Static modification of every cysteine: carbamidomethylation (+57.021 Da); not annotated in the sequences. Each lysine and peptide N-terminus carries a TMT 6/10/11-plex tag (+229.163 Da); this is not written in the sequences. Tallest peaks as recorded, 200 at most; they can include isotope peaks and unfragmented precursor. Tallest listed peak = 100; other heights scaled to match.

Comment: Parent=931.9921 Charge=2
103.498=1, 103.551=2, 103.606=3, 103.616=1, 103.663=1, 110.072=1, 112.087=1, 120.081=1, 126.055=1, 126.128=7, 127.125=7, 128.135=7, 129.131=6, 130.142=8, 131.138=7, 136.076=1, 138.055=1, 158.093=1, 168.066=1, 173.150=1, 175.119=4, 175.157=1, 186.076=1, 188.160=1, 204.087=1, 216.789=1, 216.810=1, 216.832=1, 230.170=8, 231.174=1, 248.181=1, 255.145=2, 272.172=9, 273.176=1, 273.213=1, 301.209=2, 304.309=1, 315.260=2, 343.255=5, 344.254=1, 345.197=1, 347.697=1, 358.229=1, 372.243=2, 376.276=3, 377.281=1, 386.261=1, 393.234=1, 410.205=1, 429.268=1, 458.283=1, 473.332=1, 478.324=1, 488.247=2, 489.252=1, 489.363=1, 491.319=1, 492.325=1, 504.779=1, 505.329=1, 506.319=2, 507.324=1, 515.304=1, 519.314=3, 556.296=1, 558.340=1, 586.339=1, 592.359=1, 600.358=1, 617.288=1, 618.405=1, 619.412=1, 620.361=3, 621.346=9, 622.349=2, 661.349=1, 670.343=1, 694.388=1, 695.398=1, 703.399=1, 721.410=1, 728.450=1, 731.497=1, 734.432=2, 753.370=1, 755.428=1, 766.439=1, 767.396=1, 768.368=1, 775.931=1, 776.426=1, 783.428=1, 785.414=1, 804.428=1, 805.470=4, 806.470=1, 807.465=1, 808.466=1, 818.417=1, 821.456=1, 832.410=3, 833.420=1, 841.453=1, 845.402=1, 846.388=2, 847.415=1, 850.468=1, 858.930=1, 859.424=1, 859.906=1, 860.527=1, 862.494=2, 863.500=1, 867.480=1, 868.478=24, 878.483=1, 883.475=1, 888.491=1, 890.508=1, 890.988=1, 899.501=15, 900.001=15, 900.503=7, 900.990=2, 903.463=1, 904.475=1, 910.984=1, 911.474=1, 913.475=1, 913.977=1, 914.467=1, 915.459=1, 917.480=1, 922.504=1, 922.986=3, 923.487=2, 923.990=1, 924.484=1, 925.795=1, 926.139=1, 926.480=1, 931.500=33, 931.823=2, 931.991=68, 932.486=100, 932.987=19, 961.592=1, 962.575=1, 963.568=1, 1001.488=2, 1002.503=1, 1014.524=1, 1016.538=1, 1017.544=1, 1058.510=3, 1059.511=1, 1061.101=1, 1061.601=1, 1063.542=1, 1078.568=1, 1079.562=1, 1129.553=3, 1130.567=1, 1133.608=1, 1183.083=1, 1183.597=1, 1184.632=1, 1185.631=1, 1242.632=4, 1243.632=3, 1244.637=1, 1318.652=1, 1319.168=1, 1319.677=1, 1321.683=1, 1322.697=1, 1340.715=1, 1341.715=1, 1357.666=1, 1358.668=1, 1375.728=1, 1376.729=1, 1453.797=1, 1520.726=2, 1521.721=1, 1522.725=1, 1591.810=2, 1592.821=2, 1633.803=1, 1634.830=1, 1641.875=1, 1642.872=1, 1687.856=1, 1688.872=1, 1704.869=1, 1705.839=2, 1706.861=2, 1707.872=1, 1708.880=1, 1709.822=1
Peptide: LYDLAGPSSLESEPR
ID confidence: 99%
Theoretical neutral mass: 1861.9624 Da; Share of listed intensity explained: 61%; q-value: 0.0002; Precursor neutral mass: 1861.970 Da
Annotated peaks:
  175.119 y1
  272.172 y2
  488.247 y4
  617.288 y5
  1001.488 y9
  1058.510 y10
  1129.553 y11
  1242.632 y12
  1357.666 y13
  1520.726 y14
  343.255 b1
  506.319 b2
  621.346 b3
  734.432 b4
  805.470 b5
  862.494 b6
  1133.608 b9
  1375.728 b11
  1591.810 b13
  158.093 y1-NH3
  255.145 y2-NH3
  315.260 a1
  478.324 a2
  922.986 parent-H2O 2+
  931.991 parent 2+
  112.087 Imm-R-NH3
  136.076 Imm-Y
  230.170 tag ion
  126.128 reporter ion
  127.125 reporter ion
  128.135 reporter ion
  129.131 reporter ion
  130.142 reporter ion
  131.138 reporter ion
  231.174 tag ion iso1
  273.176 y2 iso1
  489.252 y4 iso1
  507.324 b2 iso1
  622.349 b3 iso1
  806.470 b5 iso1
  863.500 b6 iso1
  923.487 parent-H2O 2+ iso1
  923.990 parent-H2O 2+ iso2
  924.484 parent-H2O 2+ iso3
  932.486 parent 2+ iso1
  932.987 parent 2+ iso2
  1059.511 y10 iso1
  1243.632 y12 iso1
  1244.637 y12 iso2
  1358.668 y13 iso1
  1376.729 b11 iso1
  1521.721 y14 iso1
  1522.725 y14 iso2
  1592.821 b13 iso1

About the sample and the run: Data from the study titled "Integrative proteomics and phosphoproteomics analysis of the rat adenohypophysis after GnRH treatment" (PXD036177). Species: Rattus norvegicus. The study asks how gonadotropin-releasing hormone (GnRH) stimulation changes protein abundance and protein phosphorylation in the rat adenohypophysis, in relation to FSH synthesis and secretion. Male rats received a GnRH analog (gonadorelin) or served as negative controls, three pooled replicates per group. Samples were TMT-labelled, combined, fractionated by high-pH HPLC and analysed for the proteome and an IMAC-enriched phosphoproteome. Conditions of this sample: material: adenohypophysis; multiplexed conditions: negative control and GnRH (gonadorelin) treated. Enzymatic digestion was performed using trypsin. Spectra were acquired by HCD fragmentation; the instrument was Q Exactive HF.